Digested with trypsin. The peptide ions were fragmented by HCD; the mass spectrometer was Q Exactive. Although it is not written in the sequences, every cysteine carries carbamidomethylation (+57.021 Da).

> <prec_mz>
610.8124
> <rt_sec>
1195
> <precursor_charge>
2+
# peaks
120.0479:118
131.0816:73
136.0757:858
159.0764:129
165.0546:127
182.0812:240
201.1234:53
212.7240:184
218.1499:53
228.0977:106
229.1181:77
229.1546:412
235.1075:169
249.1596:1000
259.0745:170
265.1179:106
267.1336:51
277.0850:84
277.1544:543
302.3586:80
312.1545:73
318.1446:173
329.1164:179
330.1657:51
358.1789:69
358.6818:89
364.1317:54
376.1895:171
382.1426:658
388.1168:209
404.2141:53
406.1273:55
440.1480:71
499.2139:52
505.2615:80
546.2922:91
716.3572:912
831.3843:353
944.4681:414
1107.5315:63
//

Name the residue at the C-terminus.
The residue is lysine (K).

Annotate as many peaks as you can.
131.0816 int TG-CO, 136.0757 imm Y, 159.0764 int TG, 201.1234 y2-NH3, 218.1499 y2, 229.1181 int ID, 249.1596 a2, 277.1544 b2, 330.1657 y3-NH3, 358.6818 y7 2+, 404.2141 y4, 499.2139 int PNTGE, 505.2615 b4, 716.3572 b6, 831.3843 y8, 944.4681 y9, 1107.5315 y10

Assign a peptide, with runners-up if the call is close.
LYIDPNTGEAK
Estimated probability: 0.99

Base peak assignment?
The ion observed at m/z 249.1596 is a2. It represents the first 2 residues (LY), charge 1+, minus CO.

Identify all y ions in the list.
y2, y4, y7, y8, y9 and y10.